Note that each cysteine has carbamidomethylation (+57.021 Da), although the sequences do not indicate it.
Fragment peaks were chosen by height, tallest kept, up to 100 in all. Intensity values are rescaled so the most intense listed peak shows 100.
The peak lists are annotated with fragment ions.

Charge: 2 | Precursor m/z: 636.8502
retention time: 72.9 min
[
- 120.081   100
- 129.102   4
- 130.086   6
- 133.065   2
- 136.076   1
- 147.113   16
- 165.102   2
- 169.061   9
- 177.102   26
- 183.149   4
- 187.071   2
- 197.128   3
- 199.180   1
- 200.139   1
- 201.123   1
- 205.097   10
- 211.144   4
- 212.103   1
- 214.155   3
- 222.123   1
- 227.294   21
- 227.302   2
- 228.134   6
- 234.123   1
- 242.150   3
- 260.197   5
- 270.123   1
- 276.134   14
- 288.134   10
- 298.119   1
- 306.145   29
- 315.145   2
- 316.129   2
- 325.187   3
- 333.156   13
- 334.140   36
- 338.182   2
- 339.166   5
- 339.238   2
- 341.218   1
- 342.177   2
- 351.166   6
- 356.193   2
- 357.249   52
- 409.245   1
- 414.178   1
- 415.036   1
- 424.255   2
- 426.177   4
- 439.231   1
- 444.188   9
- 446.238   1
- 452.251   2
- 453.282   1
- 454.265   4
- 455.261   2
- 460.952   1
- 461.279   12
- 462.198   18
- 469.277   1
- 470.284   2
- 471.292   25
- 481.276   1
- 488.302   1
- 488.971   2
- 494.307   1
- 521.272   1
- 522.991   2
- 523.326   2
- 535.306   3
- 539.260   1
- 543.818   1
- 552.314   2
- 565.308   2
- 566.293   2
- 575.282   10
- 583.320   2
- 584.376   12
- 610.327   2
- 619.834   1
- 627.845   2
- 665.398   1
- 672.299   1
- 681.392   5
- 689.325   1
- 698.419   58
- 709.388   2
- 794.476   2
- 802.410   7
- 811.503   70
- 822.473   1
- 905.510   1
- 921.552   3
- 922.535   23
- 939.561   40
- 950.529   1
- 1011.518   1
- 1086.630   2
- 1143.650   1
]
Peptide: no reliable match
Neutral mass: 1271.686 Da

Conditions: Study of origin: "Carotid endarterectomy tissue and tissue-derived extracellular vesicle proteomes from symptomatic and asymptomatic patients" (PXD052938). Sample species: Homo sapiens. enzyme=trypsin. Instrument used: Orbitrap Exploris 480. Fragmentation used: HCD.